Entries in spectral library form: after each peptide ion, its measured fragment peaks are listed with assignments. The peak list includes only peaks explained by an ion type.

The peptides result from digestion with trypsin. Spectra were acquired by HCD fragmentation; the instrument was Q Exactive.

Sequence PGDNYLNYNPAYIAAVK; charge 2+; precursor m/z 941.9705
136.076 46 immonium Y
147.113 32 y(1)
246.181 25 y(2)
270.108 28 b(3)
317.217 37 y(3)
384.151 35 b(4)
388.255 57 y(4)
501.339 31 y(5)
519.217 33 a(5)
530.187 46 b(5)-NH3
547.213 53 b(5)
632.304 25 a(6)
643.269 24 b(6)-NH3
660.291 41 b(6)
757.311 36 b(7)-NH3
774.337 25 b(7)
832.492 100 y(8)
933.461 38 p-NH3^2
937.400 25 b(8)
946.536 74 y(9)
1051.443 33 b(9)
1109.599 61 y(10)
1219.540 29 b(11)
1223.639 100 y(11)
1336.726 63 y(12)
1382.600 26 b(12)
How sure: very strong

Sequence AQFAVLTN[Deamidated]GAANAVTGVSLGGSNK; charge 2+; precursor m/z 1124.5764
200.103 41 b(2)
318.181 27 internal FAV
347.169 40 b(3)
418.206 62 b(4)
462.231 48 y(5)
517.277 56 b(5)
575.315 25 y(6)
630.361 25 b(6)
662.347 100 y(7)
818.439 48 y(9)
919.483 79 y(10)
1018.554 42 y(11)
1089.583 40 y(12)
1203.631 47 y(13)
1274.667 61 y(14)
1402.724 64 y(16)
1517.747 65 y(17)
1618.803 89 y(18)
1731.884 89 y(19)
How sure: very strong